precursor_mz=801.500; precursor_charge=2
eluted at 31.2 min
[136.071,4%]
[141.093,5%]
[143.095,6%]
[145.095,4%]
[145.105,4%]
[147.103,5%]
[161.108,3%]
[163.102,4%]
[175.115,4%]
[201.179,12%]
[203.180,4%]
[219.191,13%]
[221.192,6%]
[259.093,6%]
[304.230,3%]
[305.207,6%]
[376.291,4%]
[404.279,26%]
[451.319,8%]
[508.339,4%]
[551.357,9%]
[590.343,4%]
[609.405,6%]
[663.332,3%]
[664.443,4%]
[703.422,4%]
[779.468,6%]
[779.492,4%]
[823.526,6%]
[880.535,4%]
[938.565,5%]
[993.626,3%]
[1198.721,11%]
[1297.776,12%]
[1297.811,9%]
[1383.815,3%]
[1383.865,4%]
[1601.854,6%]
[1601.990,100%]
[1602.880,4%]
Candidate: (+304.21)-VFLN(+0.98)TITGK(+304.21)
Assignment confidence: 0.99
Other contenders: nothing close
Matched intensity: 56%
Neutral mass: 1600.985 Da
Order taken from the database: T5-I6
Fragment annotation: 451.319 y1, 508.339 y2, 609.405 y3, 823.526 y5, 938.565 y6, 1198.721 y8, 404.279 b1, 551.357 b2, 664.443 b3, 779.468 b4, 376.291 a1, 1601.990 p

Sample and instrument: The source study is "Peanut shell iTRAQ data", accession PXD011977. Derived from Arachis hypogaea. enzyme=trypsin. Instrument | TripleTOF 5600.